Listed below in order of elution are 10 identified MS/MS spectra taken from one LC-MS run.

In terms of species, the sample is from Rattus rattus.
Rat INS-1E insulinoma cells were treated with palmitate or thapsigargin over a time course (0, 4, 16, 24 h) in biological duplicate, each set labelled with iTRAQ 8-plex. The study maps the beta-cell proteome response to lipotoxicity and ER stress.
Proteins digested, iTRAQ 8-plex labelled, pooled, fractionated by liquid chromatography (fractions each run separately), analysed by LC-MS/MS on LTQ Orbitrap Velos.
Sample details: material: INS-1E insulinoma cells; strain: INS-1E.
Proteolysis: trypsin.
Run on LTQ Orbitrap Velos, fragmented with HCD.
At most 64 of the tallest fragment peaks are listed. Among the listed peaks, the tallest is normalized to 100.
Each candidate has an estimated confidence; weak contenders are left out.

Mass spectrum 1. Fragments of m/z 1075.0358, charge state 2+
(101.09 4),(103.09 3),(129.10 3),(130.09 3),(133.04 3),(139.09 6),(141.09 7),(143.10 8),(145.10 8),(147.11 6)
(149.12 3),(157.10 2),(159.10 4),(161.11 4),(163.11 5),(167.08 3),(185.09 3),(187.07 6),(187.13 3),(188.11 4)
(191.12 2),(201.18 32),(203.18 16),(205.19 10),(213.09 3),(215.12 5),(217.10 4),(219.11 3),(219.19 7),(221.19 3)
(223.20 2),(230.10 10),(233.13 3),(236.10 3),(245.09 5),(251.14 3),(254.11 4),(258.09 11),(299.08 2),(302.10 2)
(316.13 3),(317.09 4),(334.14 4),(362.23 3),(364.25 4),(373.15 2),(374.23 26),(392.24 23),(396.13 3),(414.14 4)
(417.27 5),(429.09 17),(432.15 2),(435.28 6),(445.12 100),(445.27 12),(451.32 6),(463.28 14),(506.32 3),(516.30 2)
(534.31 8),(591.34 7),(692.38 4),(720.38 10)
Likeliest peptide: (+304.21)-SAAGEFADDPC(+57.02)SSVK(+304.21)
Chance of being right: 0.90
Competing matches: none
Explained peaks:
| m/z | ion |
|---|---|
| 133.04 | immonium C(cam) |
| 364.25 | a1 |
| 392.24 | b1 |
| 435.28 | a2 |
| 445.27 | b2-H2O |
| 451.32 | y1 |
| 463.28 | b2 |
| 506.32 | a3 |
| 516.30 | b3-H2O |
| 534.31 | b3 |
| 591.34 | b4 |
| 692.38 | a5 |
| 720.38 | b5 |

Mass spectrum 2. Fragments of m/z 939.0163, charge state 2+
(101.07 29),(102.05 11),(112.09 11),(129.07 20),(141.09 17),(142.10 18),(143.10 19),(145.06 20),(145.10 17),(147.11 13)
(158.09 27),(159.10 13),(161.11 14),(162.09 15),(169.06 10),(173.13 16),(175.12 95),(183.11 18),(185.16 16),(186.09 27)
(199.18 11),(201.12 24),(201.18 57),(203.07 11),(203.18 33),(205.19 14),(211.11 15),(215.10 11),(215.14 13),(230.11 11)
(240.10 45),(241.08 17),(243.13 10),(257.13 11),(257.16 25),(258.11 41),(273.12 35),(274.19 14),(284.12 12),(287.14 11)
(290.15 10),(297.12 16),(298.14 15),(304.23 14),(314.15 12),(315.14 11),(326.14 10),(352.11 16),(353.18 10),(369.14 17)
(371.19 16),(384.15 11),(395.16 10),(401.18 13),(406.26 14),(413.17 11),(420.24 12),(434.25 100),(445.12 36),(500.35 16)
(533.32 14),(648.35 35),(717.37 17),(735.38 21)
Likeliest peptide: (+304.21)-EVDSISGQQEIIVR
Chance of being right: 0.99
Competing matches: none
Explained peaks:
| m/z | ion |
|---|---|
| 101.07 | immonium Q |
| 102.05 | immonium E |
| 112.09 | immonium R-NH3 |
| 158.09 | y1-NH3 |
| 175.12 | y1 |
| 257.16 | y2-NH3 |
| 273.12 | int SGQ |
| 274.19 | y2 |
| 314.15 | int GQQ |
| 353.18 | int QEI-H2O |
| 371.19 | int QEI |
| 401.18 | int SGQQ |
| 406.26 | a1 |
| 434.25 | b1 |
| 500.35 | y4 |
| 533.32 | b2 |
| 648.35 | b3 |
| 717.37 | b4-H2O |
| 735.38 | b4 |

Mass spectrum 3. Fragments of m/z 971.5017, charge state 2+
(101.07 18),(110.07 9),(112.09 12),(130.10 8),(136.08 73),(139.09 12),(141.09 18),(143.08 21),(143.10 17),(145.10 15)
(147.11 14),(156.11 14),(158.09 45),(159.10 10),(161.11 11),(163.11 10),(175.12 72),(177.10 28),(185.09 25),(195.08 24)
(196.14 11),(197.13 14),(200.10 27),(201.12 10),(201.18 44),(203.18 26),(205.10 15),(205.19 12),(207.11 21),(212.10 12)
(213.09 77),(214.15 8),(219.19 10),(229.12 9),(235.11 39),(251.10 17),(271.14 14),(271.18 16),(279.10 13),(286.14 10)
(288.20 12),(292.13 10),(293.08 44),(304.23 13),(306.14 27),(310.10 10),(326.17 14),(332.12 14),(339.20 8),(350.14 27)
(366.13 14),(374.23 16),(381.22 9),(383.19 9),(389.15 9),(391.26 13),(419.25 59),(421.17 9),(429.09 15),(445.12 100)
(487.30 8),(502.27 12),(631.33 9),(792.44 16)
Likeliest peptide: (+304.21)-NPDLGFSDYAAAQLR
Chance of being right: 0.90
Competing matches: none
Explained peaks:
| m/z | ion |
|---|---|
| 101.07 | immonium Q |
| 112.09 | immonium R-NH3 |
| 136.08 | immonium Y |
| 158.09 | y1-NH3 |
| 175.12 | y1 |
| 271.14 | int AAQ |
| 271.18 | y2-NH3 |
| 286.14 | int DLG |
| 288.20 | y2 |
| 292.13 | int GFS |
| 306.14 | int YAA |
| 326.17 | int PDL |
| 332.12 | int FSD-H2O |
| 350.14 | int FSD |
| 366.13 | int SDY |
| 383.19 | int PDLG |
| 391.26 | a1 |
| 419.25 | b1 |
| 421.17 | int DYAA |
| 487.30 | y4 |
| 631.33 | b3 |
| 792.44 | y7 |

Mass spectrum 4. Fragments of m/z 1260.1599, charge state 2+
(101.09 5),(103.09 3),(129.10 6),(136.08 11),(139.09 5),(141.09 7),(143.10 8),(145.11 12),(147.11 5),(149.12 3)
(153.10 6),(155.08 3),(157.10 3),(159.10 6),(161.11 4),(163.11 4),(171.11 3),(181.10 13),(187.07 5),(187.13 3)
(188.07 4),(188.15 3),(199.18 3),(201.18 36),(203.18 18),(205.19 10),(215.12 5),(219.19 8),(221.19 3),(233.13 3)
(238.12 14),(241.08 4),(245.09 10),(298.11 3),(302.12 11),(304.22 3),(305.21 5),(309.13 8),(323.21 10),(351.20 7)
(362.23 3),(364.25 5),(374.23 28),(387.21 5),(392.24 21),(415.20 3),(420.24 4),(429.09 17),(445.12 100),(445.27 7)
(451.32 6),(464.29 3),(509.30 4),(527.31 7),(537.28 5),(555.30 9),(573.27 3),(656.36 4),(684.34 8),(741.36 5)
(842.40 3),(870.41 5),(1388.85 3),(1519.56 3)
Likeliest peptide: (+304.21)-SYEGEEDTPM(+15.99)GLLLGGVK(+304.21)
Chance of being right: 0.90
Competing matches: none
Explained peaks:
| m/z | ion |
|---|---|
| 136.08 | immonium Y |
| 305.21 | tag ion |
| 364.25 | a1 |
| 392.24 | b1 |
| 451.32 | y1 |
| 527.31 | a2 |
| 555.30 | b2 |
| 656.36 | a3 |
| 684.34 | b3 |
| 741.36 | b4 |
| 870.41 | b5 |

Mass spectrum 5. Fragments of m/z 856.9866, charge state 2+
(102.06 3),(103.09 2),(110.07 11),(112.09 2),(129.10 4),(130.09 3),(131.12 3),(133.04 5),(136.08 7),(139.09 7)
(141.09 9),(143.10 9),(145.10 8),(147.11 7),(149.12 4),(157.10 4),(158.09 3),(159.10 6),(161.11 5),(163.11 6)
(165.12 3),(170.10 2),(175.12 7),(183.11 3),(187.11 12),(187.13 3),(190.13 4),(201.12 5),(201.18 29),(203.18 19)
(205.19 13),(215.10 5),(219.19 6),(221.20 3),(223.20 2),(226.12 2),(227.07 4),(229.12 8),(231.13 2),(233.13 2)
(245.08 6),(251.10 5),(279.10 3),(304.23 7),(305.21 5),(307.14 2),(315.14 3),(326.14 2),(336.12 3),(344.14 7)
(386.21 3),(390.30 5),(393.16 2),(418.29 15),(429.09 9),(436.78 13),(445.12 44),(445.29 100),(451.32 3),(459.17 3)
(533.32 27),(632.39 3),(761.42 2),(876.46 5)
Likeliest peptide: (+304.21)-IDVEDILC(+57.02)K(+304.21)
Chance of being right: 0.90
Competing matches: none
Explained peaks:
| m/z | ion |
|---|---|
| 102.06 | immonium E |
| 133.04 | immonium C(cam) |
| 305.21 | tag ion |
| 390.30 | a1 |
| 418.29 | b1 |
| 451.32 | y1 |
| 533.32 | b2 |
| 632.39 | b3 |
| 761.42 | b4 |
| 876.46 | b5 |

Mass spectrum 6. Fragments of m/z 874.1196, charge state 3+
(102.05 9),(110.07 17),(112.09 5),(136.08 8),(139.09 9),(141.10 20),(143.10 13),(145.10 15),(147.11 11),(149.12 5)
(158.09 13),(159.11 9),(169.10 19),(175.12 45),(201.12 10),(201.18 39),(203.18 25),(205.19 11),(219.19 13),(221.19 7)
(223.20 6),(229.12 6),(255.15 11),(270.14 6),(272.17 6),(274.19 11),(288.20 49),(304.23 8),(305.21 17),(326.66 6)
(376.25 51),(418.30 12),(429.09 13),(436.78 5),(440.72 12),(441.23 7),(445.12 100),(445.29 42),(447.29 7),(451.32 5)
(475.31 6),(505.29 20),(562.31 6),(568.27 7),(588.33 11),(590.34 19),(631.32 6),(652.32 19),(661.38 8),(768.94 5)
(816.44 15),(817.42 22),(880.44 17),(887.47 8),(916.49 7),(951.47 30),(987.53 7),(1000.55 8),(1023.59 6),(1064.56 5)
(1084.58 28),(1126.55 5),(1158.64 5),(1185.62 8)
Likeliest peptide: (+304.21)-AEM(+15.99)IDALANSVTPAVSVNNEVR
Chance of being right: 0.99
Competing matches: none
Explained peaks:
| m/z | ion |
|---|---|
| 102.05 | immonium E |
| 112.09 | immonium R-NH3 |
| 158.09 | y1-NH3 |
| 175.12 | y1 |
| 270.14 | int TPA |
| 274.19 | y2 |
| 305.21 | tag ion |
| 376.25 | b1 |
| 505.29 | b2 |
| 588.33 | b3-CH4SO |
| 631.32 | y5 |
| 652.32 | b3 |
| 816.44 | b5-CH4SO |
| 817.42 | y7 |
| 880.44 | b5 |
| 887.47 | b6-CH4SO |
| 916.49 | y8 |
| 951.47 | b6 |
| 987.53 | y9 |
| 1000.55 | b7-CH4SO |
| 1064.56 | b7 |
| 1084.58 | y10 |
| 1185.62 | y11 |

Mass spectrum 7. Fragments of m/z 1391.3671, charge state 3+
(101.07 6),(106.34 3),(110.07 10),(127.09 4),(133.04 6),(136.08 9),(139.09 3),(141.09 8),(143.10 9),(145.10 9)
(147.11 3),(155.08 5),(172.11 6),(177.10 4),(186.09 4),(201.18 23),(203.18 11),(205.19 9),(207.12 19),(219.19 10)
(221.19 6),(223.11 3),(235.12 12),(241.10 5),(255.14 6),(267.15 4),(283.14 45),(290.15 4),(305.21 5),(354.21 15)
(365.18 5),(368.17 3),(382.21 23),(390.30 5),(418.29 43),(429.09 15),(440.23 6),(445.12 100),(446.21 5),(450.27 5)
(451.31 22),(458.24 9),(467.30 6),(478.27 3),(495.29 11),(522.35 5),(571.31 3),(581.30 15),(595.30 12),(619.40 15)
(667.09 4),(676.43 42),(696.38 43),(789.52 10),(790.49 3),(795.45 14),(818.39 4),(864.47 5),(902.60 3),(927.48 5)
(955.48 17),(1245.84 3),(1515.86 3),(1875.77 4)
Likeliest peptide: (+304.21)-LYDVC(+57.02)PHVSDSGLFFDDSYGFYPGQVLIGPAK(+304.21)
Chance of being right: 0.90
Competing matches: none
Explained peaks:
| m/z | ion |
|---|---|
| 101.07 | immonium Q |
| 110.07 | immonium H |
| 133.04 | immonium C(cam) |
| 136.08 | immonium Y |
| 283.14 | int PGQ |
| 382.21 | int PGQV |
| 390.30 | a1 |
| 418.29 | b1 |
| 446.21 | int YPGQ |
| 451.31 | y1 |
| 495.29 | int PGQVL |
| 522.35 | y2 |
| 595.30 | b7^2 |
| 619.40 | y3 |
| 676.43 | y4 |
| 696.38 | b3 |
| 789.52 | y5 |
| 795.45 | b4 |
| 902.60 | y6 |
| 927.48 | a5 |
| 955.48 | b5 |

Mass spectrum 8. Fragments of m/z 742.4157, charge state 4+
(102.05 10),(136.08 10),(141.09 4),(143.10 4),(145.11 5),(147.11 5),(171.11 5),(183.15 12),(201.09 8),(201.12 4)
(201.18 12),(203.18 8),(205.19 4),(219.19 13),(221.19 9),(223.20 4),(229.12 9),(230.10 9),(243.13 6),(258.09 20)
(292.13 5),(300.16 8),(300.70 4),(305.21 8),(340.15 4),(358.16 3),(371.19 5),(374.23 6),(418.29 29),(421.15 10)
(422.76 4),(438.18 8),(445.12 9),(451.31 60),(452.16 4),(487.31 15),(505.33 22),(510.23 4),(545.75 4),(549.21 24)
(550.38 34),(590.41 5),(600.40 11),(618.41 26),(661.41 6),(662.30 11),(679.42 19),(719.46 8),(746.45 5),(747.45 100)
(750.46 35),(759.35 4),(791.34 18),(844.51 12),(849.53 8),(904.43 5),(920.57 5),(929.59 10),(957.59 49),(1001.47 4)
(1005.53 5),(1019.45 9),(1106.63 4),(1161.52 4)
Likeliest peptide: (+304.21)-LSLEPLPC(+57.02)YQLELDAAVAEVK(+304.21)
Chance of being right: 0.99
Competing matches: none
Explained peaks:
| m/z | ion |
|---|---|
| 102.05 | immonium E |
| 136.08 | immonium Y |
| 171.11 | int AV |
| 201.09 | int AE |
| 201.12 | int SL |
| 229.12 | int LD |
| 230.10 | int PC(+57.02)-CO |
| 243.13 | int LE |
| 258.09 | int PC(+57.02) |
| 292.13 | int YQ |
| 300.16 | int LDA |
| 305.21 | tag ion |
| 340.15 | int ELD-H2O |
| 358.16 | int ELD |
| 371.19 | int QLE |
| 418.29 | b1 |
| 421.15 | int PC(+57.02)Y |
| 451.31 | y1 |
| 452.16 | int C(+57.02)YQ |
| 487.31 | b2-H2O |
| 505.33 | b2 |
| 549.21 | int PC(+57.02)YQ |
| 550.38 | y2 |
| 590.41 | a3 |
| 600.40 | b3-H2O |
| 618.41 | b3 |
| 661.41 | y3-H2O |
| 662.30 | int PC(+57.02)YQL |
| 679.42 | y3 |
| 719.46 | a4 |
| 747.45 | b4 |
| 750.46 | y4 |
| 759.35 | int PLPC(+57.02)YQ |
| 791.34 | int PC(+57.02)YQLE |
| 844.51 | b5 |
| 849.53 | y5 |
| 920.57 | y6 |
| 929.59 | a6 |
| 957.59 | b6 |
| 1005.53 | y15^2 |
| 1106.63 | y8 |

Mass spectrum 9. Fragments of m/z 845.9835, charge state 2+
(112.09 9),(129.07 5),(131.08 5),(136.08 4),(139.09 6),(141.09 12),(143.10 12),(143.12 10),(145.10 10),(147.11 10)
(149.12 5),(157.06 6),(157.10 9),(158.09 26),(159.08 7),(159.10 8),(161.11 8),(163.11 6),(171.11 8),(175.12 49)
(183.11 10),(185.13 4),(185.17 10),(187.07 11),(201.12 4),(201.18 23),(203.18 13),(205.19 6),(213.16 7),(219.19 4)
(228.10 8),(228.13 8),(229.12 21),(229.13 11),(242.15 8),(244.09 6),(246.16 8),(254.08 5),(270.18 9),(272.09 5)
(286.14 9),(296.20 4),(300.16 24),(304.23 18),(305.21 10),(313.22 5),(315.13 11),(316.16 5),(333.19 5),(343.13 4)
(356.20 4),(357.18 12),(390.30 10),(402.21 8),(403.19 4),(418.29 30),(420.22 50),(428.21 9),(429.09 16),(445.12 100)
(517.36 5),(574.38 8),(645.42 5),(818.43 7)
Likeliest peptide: (+304.21)-LVGALDAVLDSSAR
Chance of being right: 0.99
Competing matches: none
Explained peaks:
| m/z | ion |
|---|---|
| 112.09 | immonium R-NH3 |
| 158.09 | y1-NH3 |
| 175.12 | y1 |
| 228.13 | int VGA |
| 229.13 | y2-NH3 |
| 242.15 | int GAL |
| 246.16 | y2 |
| 286.14 | int DAV |
| 300.16 | int ALD |
| 305.21 | tag ion |
| 316.16 | y3-NH3 |
| 333.19 | y3 |
| 357.18 | int GALD |
| 390.30 | a1 |
| 402.21 | y4-H2O |
| 403.19 | y4-NH3 |
| 418.29 | b1 |
| 420.22 | y4 |
| 517.36 | b2 |
| 574.38 | b3 |
| 645.42 | b4 |
| 818.43 | y8 |

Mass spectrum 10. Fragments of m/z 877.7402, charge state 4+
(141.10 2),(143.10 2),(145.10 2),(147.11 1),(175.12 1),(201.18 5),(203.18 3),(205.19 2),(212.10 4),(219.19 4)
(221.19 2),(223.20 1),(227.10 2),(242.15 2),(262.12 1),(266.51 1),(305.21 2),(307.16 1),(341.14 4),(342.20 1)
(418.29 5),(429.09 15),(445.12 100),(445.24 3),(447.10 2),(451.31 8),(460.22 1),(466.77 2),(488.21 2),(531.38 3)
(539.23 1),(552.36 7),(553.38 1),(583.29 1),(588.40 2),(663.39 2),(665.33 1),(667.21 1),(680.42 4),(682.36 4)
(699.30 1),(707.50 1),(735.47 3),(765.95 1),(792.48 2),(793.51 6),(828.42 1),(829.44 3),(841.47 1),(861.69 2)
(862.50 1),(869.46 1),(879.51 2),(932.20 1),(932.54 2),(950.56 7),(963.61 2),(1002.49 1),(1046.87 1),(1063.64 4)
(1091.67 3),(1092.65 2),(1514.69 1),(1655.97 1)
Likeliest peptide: (+304.21)-LLGFGSALLDNVDPNPENFVGAGIIQTK(+304.21)
Chance of being right: 0.99
Competing matches: none
Explained peaks:
| m/z | ion |
|---|---|
| 242.15 | int AGI |
| 262.12 | int GFG |
| 305.21 | tag ion |
| 341.14 | int NPE |
| 342.20 | int LLD |
| 418.29 | b1 |
| 451.31 | y1 |
| 488.21 | int PENF |
| 531.38 | b2 |
| 552.36 | y2 |
| 553.38 | y2+i |
| 588.40 | b3 |
| 663.39 | y3-NH3 |
| 680.42 | y3 |
| 699.30 | int PNPENF |
| 735.47 | b4 |
| 792.48 | b5 |
| 793.51 | y4 |
| 879.51 | b6 |
| 932.54 | b7-H2O |
| 950.56 | b7 |
| 963.61 | y6 |
| 1063.64 | b8 |
| 1091.67 | y8 |